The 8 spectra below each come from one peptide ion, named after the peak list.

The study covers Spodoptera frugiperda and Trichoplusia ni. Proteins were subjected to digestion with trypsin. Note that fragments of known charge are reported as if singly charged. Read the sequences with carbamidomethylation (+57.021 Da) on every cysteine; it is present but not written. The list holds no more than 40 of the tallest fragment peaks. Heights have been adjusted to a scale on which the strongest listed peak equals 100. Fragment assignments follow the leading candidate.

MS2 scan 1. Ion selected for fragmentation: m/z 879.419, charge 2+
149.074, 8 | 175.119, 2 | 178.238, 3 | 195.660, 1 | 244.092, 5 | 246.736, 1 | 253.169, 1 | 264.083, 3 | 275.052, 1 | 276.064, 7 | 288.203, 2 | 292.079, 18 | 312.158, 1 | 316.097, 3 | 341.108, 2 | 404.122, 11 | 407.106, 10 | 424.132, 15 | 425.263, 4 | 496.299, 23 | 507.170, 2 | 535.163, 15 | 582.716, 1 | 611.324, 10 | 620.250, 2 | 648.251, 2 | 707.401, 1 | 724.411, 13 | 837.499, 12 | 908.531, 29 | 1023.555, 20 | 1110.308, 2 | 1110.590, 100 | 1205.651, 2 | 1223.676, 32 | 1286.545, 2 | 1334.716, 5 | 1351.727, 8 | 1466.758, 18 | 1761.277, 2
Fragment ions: 175.119: y1, 288.203: y2, 425.263: y3, 496.299: y4, 611.324: y5, 724.411: y6, 837.499: y7, 908.531: y8, 1023.555: y9, 1110.590: y10, 1223.676: y11, 1351.727: y12, 1466.758: y13, 292.079: b2, 407.106: b3, 535.163: b4, 648.251: b5, 1334.716: y12-NH3, 264.083: a2, 507.170: a4, 620.250: a5, 244.092: internal DQ, 276.064: internal CD, 404.122: internal CDQ
Plausible peptides: {"MCDQISDAILDAHLR": 0.99}
Matched intensity: 88%; Bond coverage: 13 of 14

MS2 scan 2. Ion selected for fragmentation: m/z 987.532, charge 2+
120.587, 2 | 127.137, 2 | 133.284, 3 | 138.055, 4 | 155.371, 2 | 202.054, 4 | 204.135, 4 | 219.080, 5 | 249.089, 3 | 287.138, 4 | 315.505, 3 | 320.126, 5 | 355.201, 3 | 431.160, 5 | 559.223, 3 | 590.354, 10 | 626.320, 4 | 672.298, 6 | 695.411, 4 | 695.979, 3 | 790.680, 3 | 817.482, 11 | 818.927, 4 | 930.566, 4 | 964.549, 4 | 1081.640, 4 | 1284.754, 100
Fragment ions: 204.135: y2, 590.354: y6, 817.482: y8, 930.566: y9, 1284.754: y13, 219.080: b2, 320.126: b3, 431.160: b4-H2O, 559.223: b6-H2O, 672.298: b7-H2O, 249.089: internal M[Oxidation]T, 355.201: internal LPGS
Plausible peptides: {"AM[Oxidation]TEAGLPGSIINISSIVGK": 0.90}
Matched intensity: 76%; Bond coverage: 7 of 19

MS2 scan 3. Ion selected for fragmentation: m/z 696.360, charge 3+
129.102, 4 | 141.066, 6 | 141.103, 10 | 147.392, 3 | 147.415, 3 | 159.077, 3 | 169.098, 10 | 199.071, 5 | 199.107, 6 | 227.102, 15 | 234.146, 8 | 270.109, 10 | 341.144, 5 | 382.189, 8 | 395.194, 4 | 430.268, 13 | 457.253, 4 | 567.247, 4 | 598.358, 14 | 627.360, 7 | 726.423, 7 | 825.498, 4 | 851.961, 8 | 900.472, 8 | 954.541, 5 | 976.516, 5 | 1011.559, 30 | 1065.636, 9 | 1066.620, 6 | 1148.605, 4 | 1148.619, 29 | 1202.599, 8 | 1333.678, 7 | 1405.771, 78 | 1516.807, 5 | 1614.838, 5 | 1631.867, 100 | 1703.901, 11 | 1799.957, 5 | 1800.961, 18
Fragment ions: 234.146: y2, 430.268: y4, 598.358: y6, 1065.636: y10, 1405.771: y13, 1631.867: y15, 851.961: y16++, 1799.957: y17, 159.077: b2, 129.102: y1-H2O, 1516.807: y14-H2O, 1614.838: y15-NH3, 141.066: b2-H2O, 270.109: b3-H2O, 141.103: internal PA-CO, 169.098: internal PA, 199.107: internal EP-CO, 227.102: internal EP, 341.144: internal PDQ, 395.194: internal EPAP
Plausible peptides: {"ASEPAPEPDQPKLEPAPVSK": 0.90}
Matched intensity: 64%; Bond coverage: 9 of 19

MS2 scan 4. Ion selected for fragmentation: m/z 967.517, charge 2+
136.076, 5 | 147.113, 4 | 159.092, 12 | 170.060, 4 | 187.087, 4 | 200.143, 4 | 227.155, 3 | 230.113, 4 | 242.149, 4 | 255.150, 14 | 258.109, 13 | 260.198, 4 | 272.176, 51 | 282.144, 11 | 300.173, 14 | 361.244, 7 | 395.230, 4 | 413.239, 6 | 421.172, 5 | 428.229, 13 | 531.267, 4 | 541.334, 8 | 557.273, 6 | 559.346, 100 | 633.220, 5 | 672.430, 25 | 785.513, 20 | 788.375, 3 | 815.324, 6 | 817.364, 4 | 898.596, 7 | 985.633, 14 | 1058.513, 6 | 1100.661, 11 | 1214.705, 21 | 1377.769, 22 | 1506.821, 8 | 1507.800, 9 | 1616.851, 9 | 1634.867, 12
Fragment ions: 147.113: y1, 260.198: y2, 361.244: y3, 559.346: y5, 672.430: y6, 785.513: y7, 898.596: y8, 985.633: y9, 1100.661: y10, 1214.705: y11, 1377.769: y12, 1506.821: y13, 1634.867: y14, 300.173: b2, 428.229: b3, 557.273: b4, 541.334: y5-H2O, 1616.851: y14-H2O, 817.364: b6-NH3, 272.176: a2, 230.113: internal QE-CO, 242.149: internal IQ, 258.109: internal QE, 413.239: internal LPTT, 421.172: internal QEY, 136.076: imm(Y), 159.092: imm(W)
Plausible peptides: {"WIQEYNDSILLPTTLK": 0.99}
Matched intensity: 84%; Bond coverage: 13 of 15

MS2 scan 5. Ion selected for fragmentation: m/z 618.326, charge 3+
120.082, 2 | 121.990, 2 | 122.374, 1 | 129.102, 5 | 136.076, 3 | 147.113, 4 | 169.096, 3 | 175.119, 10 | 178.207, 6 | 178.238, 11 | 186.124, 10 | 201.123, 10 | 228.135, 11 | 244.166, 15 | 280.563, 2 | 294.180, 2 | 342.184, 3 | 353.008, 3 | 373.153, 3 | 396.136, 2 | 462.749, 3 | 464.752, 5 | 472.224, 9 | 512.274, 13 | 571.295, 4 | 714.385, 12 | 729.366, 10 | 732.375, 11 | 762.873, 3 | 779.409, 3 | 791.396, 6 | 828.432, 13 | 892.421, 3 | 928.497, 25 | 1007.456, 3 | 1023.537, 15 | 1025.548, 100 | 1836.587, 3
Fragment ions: 147.113: y1, 244.166: y2, 732.375: y7, 928.497: y9, 464.752: y9++, 1025.548: y10, 729.366: b6, 828.432: b7, 129.102: y1-H2O, 169.096: b3-H2O++, 228.135: internal QV, 373.153: internal PM[Oxidation]Q, 472.224: internal PM[Oxidation]QV, 571.295: internal PM[Oxidation]QVV
Plausible peptides: {"EKPM[Oxidation]QVVPPVVNSGMPK": 0.90}
Matched intensity: 62%; Bond coverage: 6 of 16

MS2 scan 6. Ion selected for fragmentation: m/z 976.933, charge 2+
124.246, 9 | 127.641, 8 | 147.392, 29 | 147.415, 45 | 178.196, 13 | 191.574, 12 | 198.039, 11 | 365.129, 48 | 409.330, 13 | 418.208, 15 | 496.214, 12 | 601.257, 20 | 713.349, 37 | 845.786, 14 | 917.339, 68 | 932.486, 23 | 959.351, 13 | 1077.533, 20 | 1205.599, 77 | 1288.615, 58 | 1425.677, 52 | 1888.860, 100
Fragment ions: 1077.533: y10, 1205.599: y11, 365.129: b3, 601.257: b5, 1288.615: y12-CH4SO, 1425.677: y13-CH4SO
Plausible peptides: {"CGFVHM[Oxidation]QSEEQASSAIR": 0.90}
Matched intensity: 40%; Bond coverage: 4 of 16

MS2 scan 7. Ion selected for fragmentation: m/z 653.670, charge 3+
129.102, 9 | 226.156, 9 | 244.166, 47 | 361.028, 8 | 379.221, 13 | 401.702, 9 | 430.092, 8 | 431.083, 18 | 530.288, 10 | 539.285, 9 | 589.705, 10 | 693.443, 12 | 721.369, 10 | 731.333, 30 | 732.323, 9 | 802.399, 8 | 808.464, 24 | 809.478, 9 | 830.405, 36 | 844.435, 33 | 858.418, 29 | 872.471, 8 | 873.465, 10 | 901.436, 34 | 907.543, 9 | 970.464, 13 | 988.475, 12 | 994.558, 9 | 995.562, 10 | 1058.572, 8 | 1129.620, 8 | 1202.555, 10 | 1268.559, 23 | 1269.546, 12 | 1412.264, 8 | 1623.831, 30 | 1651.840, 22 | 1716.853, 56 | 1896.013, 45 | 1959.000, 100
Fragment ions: 244.166: y2, 379.221: y6++, 872.471: y7, 1058.572: y9, 1129.620: y10, 731.333: b7, 830.405: b8, 901.436: b9, 988.475: b10, 1202.555: b12, 858.418: b16++, 129.102: y1-H2O, 226.156: y2-H2O, 693.443: y6-CH4SO, 808.464: y7-CH4SO, 907.543: y8-CH4SO, 970.464: b10-H2O, 1651.840: b16-CH4SO, 1959.000: parent
Plausible peptides: {"VTDRGDSVASVDM[Oxidation]RPLPK": 0.90}
Matched intensity: 56%; Bond coverage: 7 of 17

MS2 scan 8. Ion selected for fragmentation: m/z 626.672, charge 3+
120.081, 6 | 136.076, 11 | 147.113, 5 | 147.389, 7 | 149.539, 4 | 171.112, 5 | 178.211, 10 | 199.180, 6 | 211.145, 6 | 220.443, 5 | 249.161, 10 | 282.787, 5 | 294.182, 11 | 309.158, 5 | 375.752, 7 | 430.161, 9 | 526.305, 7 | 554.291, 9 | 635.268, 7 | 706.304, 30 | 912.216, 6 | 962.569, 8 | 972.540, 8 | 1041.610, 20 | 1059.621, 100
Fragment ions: 147.113: y1, 294.182: y2, 962.569: y8, 1059.621: y9, 635.268: b5, 706.304: b6, 1041.610: y9-H2O, 249.161: a2, 211.145: internal IP, 430.161: internal DENA, 554.291: internal PTQNI, 120.081: imm(F), 136.076: imm(Y)
Plausible peptides: {"YLDENAIPTQNILVFK": 0.90}
Matched intensity: 75%; Bond coverage: 6 of 15